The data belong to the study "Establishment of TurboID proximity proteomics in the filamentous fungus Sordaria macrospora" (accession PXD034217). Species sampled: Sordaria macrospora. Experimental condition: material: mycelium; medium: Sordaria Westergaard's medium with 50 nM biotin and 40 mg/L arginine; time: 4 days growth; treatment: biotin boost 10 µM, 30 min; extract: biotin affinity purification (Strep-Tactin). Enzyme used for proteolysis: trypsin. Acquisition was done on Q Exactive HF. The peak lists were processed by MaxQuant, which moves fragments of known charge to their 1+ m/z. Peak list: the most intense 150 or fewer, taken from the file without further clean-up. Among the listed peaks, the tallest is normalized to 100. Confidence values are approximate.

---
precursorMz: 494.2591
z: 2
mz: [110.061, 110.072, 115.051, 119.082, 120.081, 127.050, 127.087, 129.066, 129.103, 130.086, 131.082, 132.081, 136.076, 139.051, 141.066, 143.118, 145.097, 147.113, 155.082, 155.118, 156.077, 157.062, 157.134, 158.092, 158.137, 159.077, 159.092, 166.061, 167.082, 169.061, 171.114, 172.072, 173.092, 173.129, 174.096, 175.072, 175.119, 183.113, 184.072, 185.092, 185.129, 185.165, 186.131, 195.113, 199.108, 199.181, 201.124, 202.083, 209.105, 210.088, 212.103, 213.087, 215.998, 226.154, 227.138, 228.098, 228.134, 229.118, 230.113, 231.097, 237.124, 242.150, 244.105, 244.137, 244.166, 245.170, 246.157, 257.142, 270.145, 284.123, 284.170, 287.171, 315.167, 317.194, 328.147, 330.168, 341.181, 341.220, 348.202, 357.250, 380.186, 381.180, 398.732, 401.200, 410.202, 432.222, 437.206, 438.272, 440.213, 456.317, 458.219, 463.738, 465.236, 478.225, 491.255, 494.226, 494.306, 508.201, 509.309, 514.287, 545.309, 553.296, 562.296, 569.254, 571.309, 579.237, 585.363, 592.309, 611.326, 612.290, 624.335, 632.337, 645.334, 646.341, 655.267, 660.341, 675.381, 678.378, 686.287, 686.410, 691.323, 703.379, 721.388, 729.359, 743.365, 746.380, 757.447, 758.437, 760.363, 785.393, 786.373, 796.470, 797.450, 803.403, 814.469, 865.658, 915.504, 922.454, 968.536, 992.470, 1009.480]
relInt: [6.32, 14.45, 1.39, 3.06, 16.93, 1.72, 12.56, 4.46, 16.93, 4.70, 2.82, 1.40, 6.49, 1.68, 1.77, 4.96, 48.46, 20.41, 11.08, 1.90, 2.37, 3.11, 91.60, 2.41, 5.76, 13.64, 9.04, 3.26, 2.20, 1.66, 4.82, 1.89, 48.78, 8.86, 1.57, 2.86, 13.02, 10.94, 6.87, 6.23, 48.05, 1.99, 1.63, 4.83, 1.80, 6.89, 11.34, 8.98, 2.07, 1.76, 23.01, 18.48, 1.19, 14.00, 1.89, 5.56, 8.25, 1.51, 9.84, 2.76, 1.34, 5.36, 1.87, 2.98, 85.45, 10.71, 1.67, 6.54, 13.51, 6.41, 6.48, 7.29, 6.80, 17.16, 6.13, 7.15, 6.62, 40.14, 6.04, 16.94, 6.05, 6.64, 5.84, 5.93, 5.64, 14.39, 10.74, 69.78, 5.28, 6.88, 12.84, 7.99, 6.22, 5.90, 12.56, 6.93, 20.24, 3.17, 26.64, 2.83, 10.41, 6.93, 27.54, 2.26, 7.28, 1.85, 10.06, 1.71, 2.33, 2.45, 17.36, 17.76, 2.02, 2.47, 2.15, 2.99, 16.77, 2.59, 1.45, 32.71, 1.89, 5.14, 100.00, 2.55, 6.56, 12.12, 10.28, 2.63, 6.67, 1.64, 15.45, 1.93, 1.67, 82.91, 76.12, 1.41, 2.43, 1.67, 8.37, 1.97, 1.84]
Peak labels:
- y1 +R, 175.12
- y2 +A, 246.16
- y3 +A, 317.19
- y4 +D, 432.22
- y5 +L, 545.31
- y6 +S, 632.34
- y7 +N, 746.38
- y8 +G, 803.40
- b2 +AL, 185.13
- b3 +G, 242.15
- y1-NH3, 158.09
- y7-NH3, 729.36
- y8-H2O, 785.39
- y8-NH3, 786.37
- a2, 157.13
- internal-NSL, 315.17
- a2 13C, 158.14
- b2 13C, 186.13
Proposed peptide: ALGNSLDAAR - probable, 90%
PTMs: none; Formula: C40H70N14O15; Calculated monoisotopic mass: 986.5145 Da; Matched intensity: 22%; Bonds covered: 8 of 9; Organism: Sordaria macrospora; Observed mass: 986.504 Da; Order not fixed by the main ion series: A1-L2